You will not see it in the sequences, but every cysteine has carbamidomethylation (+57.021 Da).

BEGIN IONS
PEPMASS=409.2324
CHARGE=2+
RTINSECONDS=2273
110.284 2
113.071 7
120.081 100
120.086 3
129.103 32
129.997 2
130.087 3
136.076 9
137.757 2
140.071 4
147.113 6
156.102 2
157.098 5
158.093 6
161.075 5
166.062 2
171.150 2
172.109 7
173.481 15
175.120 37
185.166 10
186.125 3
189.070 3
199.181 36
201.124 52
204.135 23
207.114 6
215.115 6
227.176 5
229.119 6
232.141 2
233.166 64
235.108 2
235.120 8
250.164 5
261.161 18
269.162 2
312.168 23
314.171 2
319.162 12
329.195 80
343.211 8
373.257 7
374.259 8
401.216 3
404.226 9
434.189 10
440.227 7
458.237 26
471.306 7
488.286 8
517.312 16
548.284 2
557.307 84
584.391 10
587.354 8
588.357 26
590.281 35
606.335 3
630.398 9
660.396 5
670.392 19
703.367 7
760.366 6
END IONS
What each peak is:
y1 +R	175.12
y2 +G	232.14
y3 +P	329.20
y4 +E	458.24
y5 +V	557.31
y6 +L	670.39
b2 +FL	261.16
y1-NH3	158.09
y2-NH3	215.12
y3-NH3	312.17
y4-H2O	440.23
a2	233.17
int VE-CO	201.12
int VE	229.12
F immonium	120.08
Proposed sequence: FLVEPGR (0.99)
PTMs: none
Chemical formula: C38H60N10O10
Monoisotopic mass: 816.4494 Da
Intensity explained: 56%

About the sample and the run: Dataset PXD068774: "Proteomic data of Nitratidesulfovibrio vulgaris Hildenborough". The analysed material came from Nitratidesulfovibrio vulgaris str. Hildenborough. The study examines how the sulfonamide antibiotic sulfamethoxazole (SMX) affects the physiology and proteome of the sulfate-reducing bacterium Nitratidesulfovibrio vulgaris Hildenborough, which transforms SMX anaerobically. Triplicate cultures grown on hydrogen plus acetate with sulfate, with or without 100 µM SMX, and SMX cultures grown with lactate and sulfate were harvested in stationary phase for label-free shotgun proteomics. Sample conditions: strain: Hildenborough DSM 644; material: whole cell pellet; treatment: no sulfamethoxazole; dose: 0 µM; medium: hydrogen, acetate, sulfate; time: day 31, late stationary phase; extract: tryptic digest of crude extract. Digestion: trypsin. MS instrument: Orbitrap Fusion | fragmentation: HCD.